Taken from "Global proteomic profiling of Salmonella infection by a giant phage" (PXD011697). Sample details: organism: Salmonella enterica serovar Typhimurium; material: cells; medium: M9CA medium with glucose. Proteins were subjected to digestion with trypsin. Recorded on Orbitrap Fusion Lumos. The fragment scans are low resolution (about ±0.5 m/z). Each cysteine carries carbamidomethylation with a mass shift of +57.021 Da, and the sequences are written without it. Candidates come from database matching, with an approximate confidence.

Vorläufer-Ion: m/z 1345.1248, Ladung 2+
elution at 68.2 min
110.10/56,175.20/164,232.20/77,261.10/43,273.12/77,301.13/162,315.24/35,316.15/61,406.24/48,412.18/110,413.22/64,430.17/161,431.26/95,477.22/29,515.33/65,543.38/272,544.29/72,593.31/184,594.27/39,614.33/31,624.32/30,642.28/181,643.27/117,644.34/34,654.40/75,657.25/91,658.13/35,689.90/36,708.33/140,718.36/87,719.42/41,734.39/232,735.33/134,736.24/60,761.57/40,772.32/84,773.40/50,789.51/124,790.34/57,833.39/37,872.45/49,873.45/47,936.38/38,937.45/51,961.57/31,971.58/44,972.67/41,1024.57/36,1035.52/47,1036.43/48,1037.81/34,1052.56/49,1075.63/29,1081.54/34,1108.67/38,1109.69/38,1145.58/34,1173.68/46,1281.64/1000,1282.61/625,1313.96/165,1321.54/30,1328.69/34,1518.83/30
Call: HYEIVFM(+15.99)VHPDQSEQVPGM(+31.99)IER
Chance of being right: 85%
Other candidates: something else, 15%
Molecular formula: C117H177N31O38S2 | Calculated mass: 2688.2312 Da | Error: +1.4 ppm | Matched intensity: 34% | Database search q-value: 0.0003
Peak identities:
110.10/56 <?>,175.20/164 <y1>,232.20/77 <?>,261.10/43 <?>,273.12/77 <a2>,301.13/162 <b2>,315.24/35 <?>,316.15/61 <?>,406.24/48 <?>,412.18/110 <b3-H2O>,413.22/64 <?>,430.17/161 <b3>,431.26/95 <?>,477.22/29 <?>,515.33/65 <a4>,543.38/272 <b4>,544.29/72 <b4 isotope>,593.31/184 <?>,594.27/39 <?>,614.33/31 <a5>,624.32/30 <b5-H2O>,642.28/181 <b5>,643.27/117 <?>,644.34/34 <?>,654.40/75 <?>,657.25/91 <?>,658.13/35 <?>,689.90/36 <?>,708.33/140 <?>,718.36/87 <?>,719.42/41 <?>,734.39/232 <y6>,735.33/134 <y6 isotope>,736.24/60 <?>,761.57/40 <a6>,772.32/84 <?>,773.40/50 <?>,789.51/124 <b6>,790.34/57 <b6 isotope>,833.39/37 <y7>,872.45/49 <?>,873.45/47 <?>,936.38/38 <b7>,937.45/51 <?>,961.57/31 <y8>,971.58/44 <?>,972.67/41 <?>,1024.57/36 <y17 2+>,1035.52/47 <b8>,1036.43/48 <?>,1037.81/34 <?>,1052.56/49 <?>,1075.63/29 <?>,1081.54/34 <?>,1108.67/38 <?>,1109.69/38 <?>,1145.58/34 <?>,1173.68/46 <?>,1281.64/1000 <?>,1282.61/625 <?>,1313.96/165 <?>,1321.54/30 <?>,1328.69/34 <?>,1518.83/30 <?>